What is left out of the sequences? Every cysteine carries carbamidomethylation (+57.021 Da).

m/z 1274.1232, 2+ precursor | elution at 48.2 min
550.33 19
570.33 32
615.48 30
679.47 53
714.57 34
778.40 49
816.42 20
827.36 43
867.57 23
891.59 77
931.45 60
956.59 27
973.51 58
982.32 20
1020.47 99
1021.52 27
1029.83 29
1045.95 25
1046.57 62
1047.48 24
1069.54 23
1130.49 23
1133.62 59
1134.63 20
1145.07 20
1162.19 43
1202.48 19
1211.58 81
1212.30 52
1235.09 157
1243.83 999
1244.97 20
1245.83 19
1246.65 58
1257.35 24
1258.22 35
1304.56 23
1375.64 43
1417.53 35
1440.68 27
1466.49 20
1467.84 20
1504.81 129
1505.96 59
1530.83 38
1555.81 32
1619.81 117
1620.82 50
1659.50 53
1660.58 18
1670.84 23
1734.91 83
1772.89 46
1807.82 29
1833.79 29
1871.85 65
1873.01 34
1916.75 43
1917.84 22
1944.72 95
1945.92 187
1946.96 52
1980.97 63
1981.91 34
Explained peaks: 1304.56 (y11) | 1467.84 (y12) | 1243.83 (b10) | 1020.47 (y17-18(2+) or y17-17(2+)) | 1244.97 (b10+i)
Putative peptide: LFTEIPYTDYLM(ox)NEIQGELNK - low; alternatively NTETYFMGVDTGTQSVRVVVTDK - very low
The fragments do not clearly separate these candidates.
Observed mass: 2546.232 Da

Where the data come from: Organisms in this study: Acetobacterium wieringae and Anaerotignum neopropionicum DSM 3847. Experimental condition: strain: Acetobacterium wieringae strain JM + Anaerotignum neopropionicum DSM 3847; material: cell pellet; treatment: carbon monoxide with 20 mM acetate; medium: basal medium with 1 mM formate, 0.1 g/L yeast extract, 20 mM acetate, CO/N2/CO2 (50:30:20) headspace; time: day 4; extract: SDS lysate, in-gel trypsin digest; fraction: gel slice 2. Protease: trypsin. The fragmentation method was CID, and the measurements were made on LTQ Orbitrap. Fragment m/z values are accurate only to about 0.5.